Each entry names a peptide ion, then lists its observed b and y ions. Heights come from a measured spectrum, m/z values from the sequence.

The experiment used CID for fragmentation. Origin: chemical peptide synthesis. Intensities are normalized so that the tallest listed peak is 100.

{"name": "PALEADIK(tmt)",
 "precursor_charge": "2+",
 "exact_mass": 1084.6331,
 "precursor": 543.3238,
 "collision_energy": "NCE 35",
 "MZ": [169.097, 282.181, 376.276, 402.737, 411.224, 459.279, 482.261, 489.360, 494.797, 597.288, 604.387, 675.424, 710.372, 804.466, 917.551, 988.588],
 "height": [10, 20, 100, 4, 35, 11, 27, 61, 2, 41, 66, 74, 23, 42, 23, 3],
 "annotation": ["b2", "b3", "y1", "y5^2", "b4", "y6^2", "b5", "y2", "y7^2", "b6", "y3", "y4", "b7", "y5", "y6", "y7"]}

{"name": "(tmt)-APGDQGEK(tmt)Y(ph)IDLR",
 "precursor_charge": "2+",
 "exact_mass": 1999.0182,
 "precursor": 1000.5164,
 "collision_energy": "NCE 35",
 "MZ": [288.203, 301.207, 398.260, 403.230, 455.282, 516.314, 570.308, 698.367, 715.866, 742.863, 755.389, 759.344, 773.379, 799.405, 801.890, 850.416, 856.918, 884.431, 913.461, 1116.602, 1241.689, 1245.644, 1302.666, 1430.724, 1484.719, 1545.751, 1597.803, 1602.773, 1699.825, 1712.830, 1825.914],
 "height": [25, 14, 2, 3, 2, 2, 100, 9, 6, 2, 3, 6, 2, 2, 52, 75, 5, 14, 10, 10, 5, 1, 7, 8, 2, 2, 4, 16, 15, 49, 4],
 "annotation": ["y2", "b1", "b2", "y3", "b3", "y4", "b4", "b5", "y9^2", "b9^2", "b6", "y5", "y10^2", "b10^2", "y11^2", "y12^2", "b11^2", "b7", "b12^2", "y6", "b8", "y7", "y8", "y9", "b9", "y10", "b10", "y11", "y12", "b11", "b12"]}

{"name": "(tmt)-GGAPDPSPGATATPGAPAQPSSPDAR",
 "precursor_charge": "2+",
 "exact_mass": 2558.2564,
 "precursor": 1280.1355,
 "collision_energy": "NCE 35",
 "MZ": [415.250, 458.236, 512.303, 627.330, 729.353, 811.415, 857.411, 908.468, 965.489, 966.974, 1025.501, 1036.526, 1073.014, 1096.538, 1108.533, 1137.574, 1153.560, 1208.611, 1250.612, 1309.659, 1351.660, 1422.697, 1463.733, 1523.745, 1534.770, 1594.782, 1651.803, 1702.860, 1748.856, 1830.918, 1932.941],
 "height": [8, 1, 1, 93, 14, 7, 2, 1, 1, 2, 22, 4, 4, 2, 1, 3, 3, 6, 27, 15, 6, 4, 2, 5, 16, 2, 1, 2, 13, 9, 100],
 "annotation": ["b3", "y4", "b4", "b5", "y7", "b7", "y8", "b8", "b9", "y21^2", "y10", "b10", "y23^2", "y11", "y24^2", "b11", "y12", "b12", "y13", "b13", "y14", "y15", "b15", "y16", "b16", "y17", "y18", "b18", "y19", "b19", "y21"]}